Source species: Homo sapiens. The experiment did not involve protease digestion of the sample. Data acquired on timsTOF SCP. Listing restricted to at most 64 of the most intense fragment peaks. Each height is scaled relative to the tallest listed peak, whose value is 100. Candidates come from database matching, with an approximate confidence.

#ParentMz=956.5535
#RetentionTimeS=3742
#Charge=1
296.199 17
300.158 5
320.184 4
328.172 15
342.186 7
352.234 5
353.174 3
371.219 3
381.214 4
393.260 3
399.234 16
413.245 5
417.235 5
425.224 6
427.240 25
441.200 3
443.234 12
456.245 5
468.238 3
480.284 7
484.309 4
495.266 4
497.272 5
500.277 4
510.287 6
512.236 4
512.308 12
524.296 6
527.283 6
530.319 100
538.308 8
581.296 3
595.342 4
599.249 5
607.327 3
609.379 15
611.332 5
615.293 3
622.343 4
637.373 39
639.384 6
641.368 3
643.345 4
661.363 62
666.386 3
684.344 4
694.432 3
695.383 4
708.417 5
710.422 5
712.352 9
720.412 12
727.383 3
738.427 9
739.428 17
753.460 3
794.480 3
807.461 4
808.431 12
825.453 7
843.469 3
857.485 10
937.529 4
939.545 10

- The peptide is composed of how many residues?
  It contains 9 residues.

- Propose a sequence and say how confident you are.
  VPVMPLTSI
Probability correct: 99%

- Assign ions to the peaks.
  320.184 y3 +TSI
530.319 y5 +PL
661.363 y6 +M
857.485 y8 +PV
296.199 b3 +VPV
427.240 b4 +M
524.296 b5 +P
637.373 b6 +L
738.427 b7 +T
825.453 b8 +S
512.308 y5-H2O
720.412 b7-H2O
609.379 a6
710.422 a7
328.172 internal PVM
342.186 internal MPL
425.224 internal PVMP
443.234 internal MPLT
538.308 internal PVMPL

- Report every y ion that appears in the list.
  y3, y5, y6 and y8.

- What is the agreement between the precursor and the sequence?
  Error +5.2 ppm vs. calculated m/z 956.5485.